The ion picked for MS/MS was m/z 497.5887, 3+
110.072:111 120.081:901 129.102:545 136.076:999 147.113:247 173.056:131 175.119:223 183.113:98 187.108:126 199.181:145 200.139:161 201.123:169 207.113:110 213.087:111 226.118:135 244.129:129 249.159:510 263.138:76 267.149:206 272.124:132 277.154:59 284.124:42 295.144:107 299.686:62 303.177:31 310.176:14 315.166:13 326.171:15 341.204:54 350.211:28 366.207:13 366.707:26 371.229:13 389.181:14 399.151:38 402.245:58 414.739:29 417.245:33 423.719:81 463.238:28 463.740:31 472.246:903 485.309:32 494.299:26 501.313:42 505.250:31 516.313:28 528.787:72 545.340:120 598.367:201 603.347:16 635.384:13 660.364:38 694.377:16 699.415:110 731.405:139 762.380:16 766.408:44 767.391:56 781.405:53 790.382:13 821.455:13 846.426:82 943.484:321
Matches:
* DGVYIPDADKLER (confidence 99%)
Molecular formula: C65H103N17O23 | Precursor mass error: +2.0 ppm | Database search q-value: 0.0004
What each peak is: [(175.119, "y1"), (417.245, "y3"), (545.340, "y4"), (660.364, "y5"), (731.405, "y6"), (366.207, "y6++"), (846.426, "y7"), (423.719, "y7++"), (943.484, "y8"), (472.246, "y8++"), (528.787, "y9++"), (173.056, "b2"), (272.124, "b3"), (463.238, "y8-H2O++"), (244.129, "a3"), (213.087, "PD internal"), (249.159, "YI-CO internal"), (263.138, "VY internal"), (277.154, "YI internal"), (284.124, "PDA internal"), (315.166, "ADK internal"), (326.171, "IPD internal"), (371.229, "KLE internal"), (399.151, "PDAD internal"), (136.076, "Imm-Y"), (463.740, "y8-H2O++ isotope")]

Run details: Cleavage enzyme: trypsin. Run on Q Exactive HF.